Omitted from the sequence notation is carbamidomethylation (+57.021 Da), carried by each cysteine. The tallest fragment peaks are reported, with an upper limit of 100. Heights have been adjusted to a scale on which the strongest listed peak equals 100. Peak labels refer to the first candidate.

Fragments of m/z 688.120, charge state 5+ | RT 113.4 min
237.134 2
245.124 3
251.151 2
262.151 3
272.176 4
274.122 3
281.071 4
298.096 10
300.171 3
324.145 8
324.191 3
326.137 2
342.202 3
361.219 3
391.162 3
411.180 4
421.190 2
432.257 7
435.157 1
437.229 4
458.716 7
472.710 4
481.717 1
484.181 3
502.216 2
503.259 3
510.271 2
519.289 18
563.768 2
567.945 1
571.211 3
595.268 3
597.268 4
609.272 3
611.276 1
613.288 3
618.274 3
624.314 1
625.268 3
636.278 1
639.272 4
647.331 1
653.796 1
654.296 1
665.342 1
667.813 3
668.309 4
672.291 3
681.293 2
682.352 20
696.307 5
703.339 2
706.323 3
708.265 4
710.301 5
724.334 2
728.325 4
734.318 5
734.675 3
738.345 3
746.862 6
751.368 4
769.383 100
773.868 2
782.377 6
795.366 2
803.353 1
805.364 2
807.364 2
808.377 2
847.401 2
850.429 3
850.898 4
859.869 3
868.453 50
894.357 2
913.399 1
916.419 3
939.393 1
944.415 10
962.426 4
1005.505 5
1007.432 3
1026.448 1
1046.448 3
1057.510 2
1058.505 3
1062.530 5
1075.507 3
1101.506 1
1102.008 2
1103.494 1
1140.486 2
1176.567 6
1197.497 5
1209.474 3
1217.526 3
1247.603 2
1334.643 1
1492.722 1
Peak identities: 262.151 is y2+, 361.219 is y3+, 432.257 is y4+, 519.289 is y5+, 682.352 is y6+, 769.383 is y7+, 868.453 is y8+, 1005.505 is y9+, 503.259 is y9++, 1062.530 is y10+, 1176.567 is y11+, 1247.603 is y12+, 624.314 is y12++, 1334.643 is y13+, 667.813 is y13++, 703.339 is y14++, 1492.722 is y15+, 746.862 is y15++, 782.377 is y16++, 850.898 is y17++, 1101.506 is y22++, 734.675 is y22+++, 342.202 is b3+, 665.342 is b5+, 962.426 is b7+, 481.717 is b7++, 1075.507 is b8+, 618.274 is b9++, 625.268 is b15+++, 245.124 is y2-NH3+, 751.368 is y7-H2O+, 850.429 is y8-H2O+, 738.345 is y15-NH3++, 773.868 is y16-NH3++, 324.191 is b3-H2O+, 510.271 is b4-H2O+, 647.331 is b5-H2O+, 807.364 is b6-H2O+, 944.415 is b7-H2O+, 472.710 is b7-H2O++, 1057.510 is b8-H2O+, 1217.526 is b9-H2O+, 609.272 is b9-H2O++, 795.366 is b13-H2O++, 859.869 is b14-H2O++, 1007.432 is b17-H2O++, 237.134 is int HV, 251.151 is int HL, 272.176 is int LW-CO, 274.122 is int LC, 298.096 is int HC, 300.171 is int LW, 324.145 is int WH, 411.180 is int CHL, 435.157 is int HCH, 437.229 is int LWH, 502.216 is int PSSTE, 571.211 is int CHLC, 639.272 is int PSSTEH, 668.309 is y13++ isotope, 1058.505 is b8-H2O+ isotope, 1102.008 is y22++ isotope
Rank 1: EVLWHCHLCPSSTEHASASANGHVSYSAVSR, probability 99%
Molecular formula: C145H218N46O48S2 | Intensity explained: 79% | Bond coverage: 21 of 30 | From protein: Poliovirus receptor (PVR, P15151) | Organism: Homo sapiens | Neutral mass: 3435.564 Da

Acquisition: The biological material was derived from Homo sapiens. Sample conditions: material: eutopic endometrial stromal cells; method: SILAC spike-in standard, Q Exactive LC-MS/MS. The sample was digested using trypsin. Fragmentation was done with HCD.